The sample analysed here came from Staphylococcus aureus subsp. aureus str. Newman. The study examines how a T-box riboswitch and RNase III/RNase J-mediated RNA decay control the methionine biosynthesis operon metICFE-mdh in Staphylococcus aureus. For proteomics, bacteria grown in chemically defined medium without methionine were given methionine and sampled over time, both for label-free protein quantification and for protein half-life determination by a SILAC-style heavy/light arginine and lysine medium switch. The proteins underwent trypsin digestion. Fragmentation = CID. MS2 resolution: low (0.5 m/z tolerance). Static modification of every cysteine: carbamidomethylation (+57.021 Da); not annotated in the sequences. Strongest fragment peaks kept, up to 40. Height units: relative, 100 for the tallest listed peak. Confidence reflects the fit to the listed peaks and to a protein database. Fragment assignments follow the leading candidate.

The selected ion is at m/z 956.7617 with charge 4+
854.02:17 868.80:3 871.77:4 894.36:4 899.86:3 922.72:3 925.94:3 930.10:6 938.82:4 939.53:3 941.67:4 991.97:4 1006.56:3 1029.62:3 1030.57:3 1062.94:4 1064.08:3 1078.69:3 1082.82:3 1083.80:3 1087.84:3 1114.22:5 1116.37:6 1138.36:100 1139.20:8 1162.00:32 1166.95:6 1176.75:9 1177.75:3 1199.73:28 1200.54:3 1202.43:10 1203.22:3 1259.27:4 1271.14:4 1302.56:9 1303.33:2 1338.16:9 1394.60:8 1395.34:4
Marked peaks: y_22++ at 1202.43, y_24++ at 1302.56, y_25++ at 1338.16, y_32+++ at 1138.36, y_33+++ at 1162.00, y_34+++ at 1199.73
Suggested sequence: VEIAPEVLSVIASIATSEVEGITGHFAELKETNLEK
Confidence: 90%
Elemental formula: C170H279N41O58 | Intensity explained: 56% | Bond coverage: 6 of 35 | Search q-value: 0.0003 | Protein match: Uncharacterized protein (NWMN_1430, A0A0H3KGP0) | Taxon: Staphylococcus aureus